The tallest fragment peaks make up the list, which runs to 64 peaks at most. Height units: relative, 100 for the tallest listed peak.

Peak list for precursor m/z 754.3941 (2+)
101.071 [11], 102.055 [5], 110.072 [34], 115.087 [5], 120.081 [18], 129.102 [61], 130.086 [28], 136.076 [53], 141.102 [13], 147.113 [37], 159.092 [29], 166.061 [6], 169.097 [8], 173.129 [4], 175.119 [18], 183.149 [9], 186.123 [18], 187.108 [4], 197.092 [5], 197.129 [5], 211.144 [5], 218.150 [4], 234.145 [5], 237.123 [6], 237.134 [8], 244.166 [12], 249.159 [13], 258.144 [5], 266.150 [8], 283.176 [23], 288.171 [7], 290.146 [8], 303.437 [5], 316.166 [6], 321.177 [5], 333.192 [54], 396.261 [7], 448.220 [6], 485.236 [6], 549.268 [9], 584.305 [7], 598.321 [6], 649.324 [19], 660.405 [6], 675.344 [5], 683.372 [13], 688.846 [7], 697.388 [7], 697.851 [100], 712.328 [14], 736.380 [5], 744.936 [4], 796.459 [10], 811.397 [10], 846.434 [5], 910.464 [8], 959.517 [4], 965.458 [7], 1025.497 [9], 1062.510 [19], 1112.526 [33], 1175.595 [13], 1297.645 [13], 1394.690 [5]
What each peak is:
- y1 +K, 147.113
- y2 +W, 333.192
- y3 +D, 448.220
- y4 +T, 549.268
- y5 +Y, 712.328
- y6 +V, 811.397
- y7 +V, 910.464
- y8 +D, 1025.497
- y9 +S, 1112.526
- y10 +K[Carbamidomethyl], 1297.645
- y10^2, 649.324
- y11 +P, 1394.690
- y11^2, 697.851
- b2 +IP, 211.144
- b3 +K[Carbamidomethyl], 396.261
- b5 +SD, 598.321
- b6 +V, 697.388
- b7 +V, 796.459
- b8 +Y, 959.517
- b10 +TD, 1175.595
- y1-18, 129.102
- y1-17, 130.086
- y2-17, 316.166
- y11-18^2, 688.846
- a2, 183.149
- internal PK[Carbamidomethyl], 283.176
- internal PK[Carbamidomethyl]SD, 485.236
- internal PK[Carbamidomethyl]SDV, 584.305
- internal PK[Carbamidomethyl]SDVV, 683.372
- imm. Y, 136.076
- imm. W, 159.092
Likeliest peptide: IPK[Carbamidomethyl]SDVVYTDWK
Chance of being right: 90%
Modifications: carbamidomethylation on K3
Molecular formula: C70H106N16O21
Calculated monoisotopic mass: 1506.7718 Da
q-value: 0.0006
Taxon: Homo sapiens
Precursor neutral mass: 1506.774 Da
Order taken from the database: none

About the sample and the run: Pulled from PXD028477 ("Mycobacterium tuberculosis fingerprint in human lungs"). Species listed for the study: Homo sapiens and Mycobacterium tuberculosis H37Rv. Conditions of this sample: material: exhaled breath condensate; extract: total protein, trypsin digest. Proteolysis was carried out with trypsin. The instrument was Q Exactive HF-X.